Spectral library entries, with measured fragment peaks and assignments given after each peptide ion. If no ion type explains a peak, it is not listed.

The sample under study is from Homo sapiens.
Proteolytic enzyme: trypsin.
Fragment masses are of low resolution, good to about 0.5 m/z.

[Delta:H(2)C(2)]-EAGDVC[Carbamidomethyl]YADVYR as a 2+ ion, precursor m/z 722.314
227.0 : 4.70 <b2>
338.1 : 13.98 <y2>
381.3 : 5.67 <b4-H2O>
399.2 : 47.27 <b4>
437.2 : 12.60 <y3>
480.0 : 9.00 <b5-H2O>
498.2 : 11.00 <b5>
552.3 : 14.31 <y4>
623.2 : 14.97 <y5>
658.1 : 17.91 <b6>
786.4 : 33.94 <y6>
787.3 : 10.11 <y6 isotope>
821.4 : 5.58 <b7>
892.2 : 7.68 <b8>
946.5 : 100.00 <y7>
947.4 : 33.40 <y7 isotope>
1007.5 : 6.57 <b9>
1045.3 : 25.83 <y8>
1046.3 : 8.53 <y8 isotope>
1217.3 : 24.29 <y10>
1269.3 : 7.00 <b11>
How sure: 0.85

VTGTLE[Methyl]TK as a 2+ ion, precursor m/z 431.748
201.0 : 14.29 <b2>
248.2 : 2.40 <y2>
331.7 : 4.11 <y6 2+>
359.3 : 2.87 <b4>
374.2 : 2.83 <y3-NH3>
382.2 : 6.37 <y7 2+>
391.2 : 2.42 <y3>
422.7 : 90.09 <prec-H2O 2+>
504.4 : 2.83 <y4>
662.4 : 100.00 <y6>
663.4 : 20.56 <y6 isotope>
763.5 : 28.34 <y7>
764.5 : 3.77 <y7 isotope>
How sure: 0.90